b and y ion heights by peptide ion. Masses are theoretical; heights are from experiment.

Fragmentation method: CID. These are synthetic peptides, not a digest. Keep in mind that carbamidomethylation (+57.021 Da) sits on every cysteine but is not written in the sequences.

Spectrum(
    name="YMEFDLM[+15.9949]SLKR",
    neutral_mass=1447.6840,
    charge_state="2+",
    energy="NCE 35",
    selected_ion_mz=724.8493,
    msms={
    295.111: (291, "b2"),
    303.214: (72, "y2"),
    325.686: (13, "y5++"),
    382.228: (70, "y6++"),
    416.298: (61, "y3"),
    424.154: (333, "b3"),
    439.742: (60, "y7++"),
    503.330: (349, "y4"),
    513.276: (324, "y8++"),
    571.222: (81, "b4"),
    577.797: (1000, "y9++"),
    637.793: (18, "b10++"),
    643.318: (542, "y10++"),
    650.365: (616, "y5"),
    686.249: (303, "b5"),
    763.449: (722, "y6"),
    799.333: (105, "b6"),
    878.476: (655, "y7"),
    946.369: (74, "b7"),
    1025.545: (814, "y8"),
    1033.401: (37, "b8"),
    1146.485: (88, "b9"),
    1154.587: (672, "y9"),
    1274.580: (50, "b10"),
    1285.628: (23, "y10")
}
)

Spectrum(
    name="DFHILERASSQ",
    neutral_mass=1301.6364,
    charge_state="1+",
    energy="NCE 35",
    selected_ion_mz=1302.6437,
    msms={
    392.178: (2, "y4"),
    400.162: (27, "b3"),
    513.246: (38, "b4"),
    548.279: (73, "y5"),
    626.330: (37, "b5"),
    677.321: (12, "y6"),
    755.372: (42, "b6"),
    790.405: (14, "y7"),
    903.489: (20, "y8"),
    911.473: (64, "b7"),
    982.510: (19, "b8"),
    1040.548: (53, "y9"),
    1069.542: (16, "b9"),
    1156.575: (137, "b10"),
    1187.617: (1000, "y10")
}
)

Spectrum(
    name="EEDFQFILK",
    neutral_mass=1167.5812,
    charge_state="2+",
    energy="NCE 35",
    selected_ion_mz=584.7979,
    msms={
    259.092: (34, "b2"),
    260.197: (376, "y2"),
    373.281: (201, "y3"),
    374.119: (30, "b3"),
    398.242: (19, "y6++"),
    455.755: (127, "y7++"),
    520.277: (1000, "y8++"),
    520.349: (1000, "y4"),
    521.188: (183, "b4"),
    648.408: (641, "y5"),
    649.246: (168, "b5"),
    795.476: (124, "y6"),
    796.315: (45, "b6"),
    909.399: (36, "b7"),
    910.503: (189, "y7"),
    1022.483: (50, "b8"),
    1039.546: (2, "y8")
}
)